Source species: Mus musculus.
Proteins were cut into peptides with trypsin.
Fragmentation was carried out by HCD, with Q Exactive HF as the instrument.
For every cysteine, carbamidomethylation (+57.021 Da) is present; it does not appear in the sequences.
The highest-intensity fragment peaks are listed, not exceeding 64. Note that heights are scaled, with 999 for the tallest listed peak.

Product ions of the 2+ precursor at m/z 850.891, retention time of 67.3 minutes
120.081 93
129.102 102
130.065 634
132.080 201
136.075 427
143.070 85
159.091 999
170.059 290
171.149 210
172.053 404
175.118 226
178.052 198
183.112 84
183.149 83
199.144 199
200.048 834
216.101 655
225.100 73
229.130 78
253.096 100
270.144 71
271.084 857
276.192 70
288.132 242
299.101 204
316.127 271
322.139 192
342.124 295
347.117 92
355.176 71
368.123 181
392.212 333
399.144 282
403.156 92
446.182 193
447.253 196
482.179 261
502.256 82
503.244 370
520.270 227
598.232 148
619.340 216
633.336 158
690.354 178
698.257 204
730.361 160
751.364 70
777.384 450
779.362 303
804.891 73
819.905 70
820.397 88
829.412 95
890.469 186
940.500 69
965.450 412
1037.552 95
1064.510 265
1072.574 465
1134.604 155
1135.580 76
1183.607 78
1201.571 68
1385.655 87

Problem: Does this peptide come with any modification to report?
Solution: The answer is no.

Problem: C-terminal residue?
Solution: Lysine (K).

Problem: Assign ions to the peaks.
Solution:
392.21	y4
520.27	y5 +Q
619.34	y6 +V
779.36	y7 +C
965.45	y8 +W
1064.51	y9 +V
1385.66	y12 +SAY
316.13	b2 +WE
403.16	b3 +S
129.10	y1-H2O
502.26	y5-H2O
503.24	y5-NH3
288.13	a2
322.14	SAY internal
446.18	VWC internal
136.08	imm Y
159.09	imm W

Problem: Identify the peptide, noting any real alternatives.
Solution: WESAYVWCVQGTSK
Match probability: 99%